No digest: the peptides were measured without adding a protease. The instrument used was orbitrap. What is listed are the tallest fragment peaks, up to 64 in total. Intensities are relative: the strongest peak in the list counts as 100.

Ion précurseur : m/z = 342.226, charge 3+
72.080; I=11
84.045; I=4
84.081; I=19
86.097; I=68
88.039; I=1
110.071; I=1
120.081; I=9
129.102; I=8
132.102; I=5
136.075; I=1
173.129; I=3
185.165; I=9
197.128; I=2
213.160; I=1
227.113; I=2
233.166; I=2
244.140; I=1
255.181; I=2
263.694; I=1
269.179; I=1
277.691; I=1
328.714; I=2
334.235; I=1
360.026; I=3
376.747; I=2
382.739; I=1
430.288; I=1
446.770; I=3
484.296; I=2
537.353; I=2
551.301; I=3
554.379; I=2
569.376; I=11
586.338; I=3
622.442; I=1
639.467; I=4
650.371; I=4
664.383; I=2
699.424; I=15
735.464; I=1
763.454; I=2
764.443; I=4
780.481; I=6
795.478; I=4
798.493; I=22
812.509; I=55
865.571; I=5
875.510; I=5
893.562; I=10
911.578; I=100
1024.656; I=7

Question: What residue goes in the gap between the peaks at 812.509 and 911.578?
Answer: The two peaks differ by 99.069; this matches valine (V), residue mass 99.068.

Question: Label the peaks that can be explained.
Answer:
y1	132.102
y5	569.376
y7	812.509
y8	911.578
b2	213.160
b7	780.481
b8	893.562
y7-NH3	795.478
b7-NH3	763.454
a2	185.165
a8	865.571
prec	1024.656
internal SR	244.140
imm. V	72.080
imm. L/I	86.097

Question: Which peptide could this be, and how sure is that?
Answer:
* LVSRPRALL [99%]

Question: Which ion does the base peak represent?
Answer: Peak m/z 911.578 -> y8: the last 8 residues (VSRPRALL), charge 1+.

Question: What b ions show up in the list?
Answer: b2, b7 and b8.

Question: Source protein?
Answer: Ubiquitin-associated protein 1-like (UBAP1L, F5GYI3), residues 167 to 175.

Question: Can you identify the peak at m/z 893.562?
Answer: Peak at m/z 893.562, assigned b8: the first 8 residues (LVSRPRAL), charge 1+.